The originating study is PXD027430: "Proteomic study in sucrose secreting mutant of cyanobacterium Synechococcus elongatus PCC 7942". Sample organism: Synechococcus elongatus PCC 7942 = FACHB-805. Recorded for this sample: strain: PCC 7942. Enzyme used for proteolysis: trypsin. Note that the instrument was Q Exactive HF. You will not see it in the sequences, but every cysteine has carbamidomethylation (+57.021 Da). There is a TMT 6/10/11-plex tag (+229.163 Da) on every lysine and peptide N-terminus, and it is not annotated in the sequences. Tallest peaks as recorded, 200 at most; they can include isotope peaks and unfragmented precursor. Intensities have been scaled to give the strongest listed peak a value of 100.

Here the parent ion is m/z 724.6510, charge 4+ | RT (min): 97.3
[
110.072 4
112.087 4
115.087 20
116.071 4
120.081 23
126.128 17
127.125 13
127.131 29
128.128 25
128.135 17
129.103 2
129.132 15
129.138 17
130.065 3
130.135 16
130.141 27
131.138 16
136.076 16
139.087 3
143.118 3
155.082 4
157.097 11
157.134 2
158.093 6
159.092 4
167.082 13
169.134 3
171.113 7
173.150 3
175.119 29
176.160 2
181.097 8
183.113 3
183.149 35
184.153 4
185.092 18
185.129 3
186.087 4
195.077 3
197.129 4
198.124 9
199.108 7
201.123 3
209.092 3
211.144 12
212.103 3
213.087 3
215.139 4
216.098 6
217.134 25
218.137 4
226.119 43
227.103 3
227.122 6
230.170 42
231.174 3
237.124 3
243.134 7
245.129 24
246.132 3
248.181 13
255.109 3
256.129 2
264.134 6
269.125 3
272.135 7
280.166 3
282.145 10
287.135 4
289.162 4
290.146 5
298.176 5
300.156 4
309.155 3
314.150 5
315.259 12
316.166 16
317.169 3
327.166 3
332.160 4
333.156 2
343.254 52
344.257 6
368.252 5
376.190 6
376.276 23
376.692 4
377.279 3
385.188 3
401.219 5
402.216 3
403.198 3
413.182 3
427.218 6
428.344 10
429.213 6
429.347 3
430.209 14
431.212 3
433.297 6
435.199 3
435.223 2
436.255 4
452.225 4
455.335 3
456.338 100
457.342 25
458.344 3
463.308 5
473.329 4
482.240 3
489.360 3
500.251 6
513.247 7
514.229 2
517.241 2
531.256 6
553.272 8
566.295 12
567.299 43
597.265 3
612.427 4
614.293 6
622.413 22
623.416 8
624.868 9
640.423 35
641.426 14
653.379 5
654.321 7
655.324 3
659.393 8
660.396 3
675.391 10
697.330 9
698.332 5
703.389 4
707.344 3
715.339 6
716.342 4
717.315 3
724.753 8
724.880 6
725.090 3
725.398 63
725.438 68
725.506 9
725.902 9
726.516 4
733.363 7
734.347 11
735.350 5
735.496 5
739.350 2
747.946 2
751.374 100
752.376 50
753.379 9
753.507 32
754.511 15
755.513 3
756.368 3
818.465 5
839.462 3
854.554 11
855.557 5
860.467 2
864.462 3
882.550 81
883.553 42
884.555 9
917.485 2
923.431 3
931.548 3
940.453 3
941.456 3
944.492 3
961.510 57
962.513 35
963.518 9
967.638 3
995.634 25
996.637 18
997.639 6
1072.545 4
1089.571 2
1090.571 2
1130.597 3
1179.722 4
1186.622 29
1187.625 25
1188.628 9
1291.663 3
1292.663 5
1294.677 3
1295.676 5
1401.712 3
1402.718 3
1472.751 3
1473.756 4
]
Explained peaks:
- 112.087: imm R-NH3
- 120.081: imm F
- 126.128: tag reporter
- 127.125: tag reporter
- 127.131: tag reporter
- 128.128: tag reporter
- 128.135: tag reporter
- 129.132: tag reporter
- 129.138: tag reporter
- 130.135: tag reporter
- 130.141: tag reporter
- 131.138: tag reporter
- 136.076: imm Y
- 157.097: internal PS-CO
- 158.093: y1-NH3
- 167.082: internal PS-H2O
- 171.113: internal TP-CO
- 175.119: y1
- 181.097: internal TP-H2O
- 183.113: internal SL-H2O
- 183.149: internal IP-CO
- 184.153: internal IP-CO+i
- 185.092: internal PS
- 186.087: internal AN
- 198.124: internal PQ-CO
- 199.108: internal TP
- 201.123: internal SL
- 211.144: internal IP
- 215.139: internal LE-CO
- 216.098: internal NT
- 217.134: internal PF-CO
- 218.137: internal PF-CO+i
- 226.119: internal PQ
- 227.122: internal PQ+i
- 230.170: tag ion
- 231.174: tag ion+i
- 243.134: internal LE
- 245.129: internal PF
- 246.132: internal PF+i
- 264.134: internal PSP-H2O
- 269.125: internal ANT-H2O
- 272.135: y2-NH3
- 280.166: internal IPS-H2O
- 282.145: internal PSP
- 287.135: internal ANT
- 289.162: y2
- 298.176: internal IPS
- 300.156: internal PTT
- 309.155: internal TPQ-H2O
- 314.150: internal SPF-H2O
- 315.259: a1
- 316.166: internal PFA
- 317.169: internal PFA+i
- 327.166: internal TPQ
- 332.160: internal SPF
- 333.156: internal FAN
- 343.254: b1
- 344.257: b1+i
- 376.190: y6^2
- 376.692: y6^2+i
- 403.198: internal SPFA
- 427.218: internal PSLE
- 428.344: a2
- 429.213: internal PSPF
- 429.347: a2+i
- 430.209: internal PFAN
- 431.212: internal PFAN+i
- 435.199: y3-NH3
- 436.255: internal PQPI
- 452.225: y3
- 456.338: b2
- 457.342: b2+i
- 458.344: b2+2i
- 500.251: internal PSPFA
- 531.256: internal PFANT
- 553.272: y4
- 612.427: a4
- 614.293: internal PSPFAN
- 622.413: b4-H2O
- 623.416: b4-H2O+i
- 640.423: b4
- 641.426: b4+i
- 654.321: y5
- 655.324: y5+i
- 733.363: y6-H2O
- 734.347: y6-NH3
- 735.350: y6-NH3+i
- 735.496: b5-H2O
- 751.374: y6
- 752.376: y6+i
- 753.379: y6+2i
- 753.507: b5
- 754.511: b5+i
- 755.513: b5+2i
- 854.554: a6
- 855.557: a6+i
- 864.462: y7
- 882.550: b6
- 883.553: b6+i
- 884.555: b6+2i
- 944.492: y8-NH3
- 961.510: y8
- 962.513: y8+i
- 963.518: y8+2i
- 967.638: a7
- 995.634: b7
- 996.637: b7+i
- 997.639: b7+2i
- 1072.545: y9-NH3
- 1089.571: y9
- 1090.571: y9+i
- 1179.722: b9
- 1186.622: y10
- 1187.625: y10+i
- 1188.628: y10+2i
- 1401.712: y12
- 1402.718: y12+i
- 1472.751: y13
- 1473.756: y13+i
Best candidate: LIPSLELPSPFANTPQPIPTTYNR
ID confidence: 99%
Mods: only the fixed ones | Mass error: +0.1 ppm | Explained intensity: 76% | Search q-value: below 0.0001 | Stretches of unproven order: P3-S4, P8-S9, P10-F11, N13-T14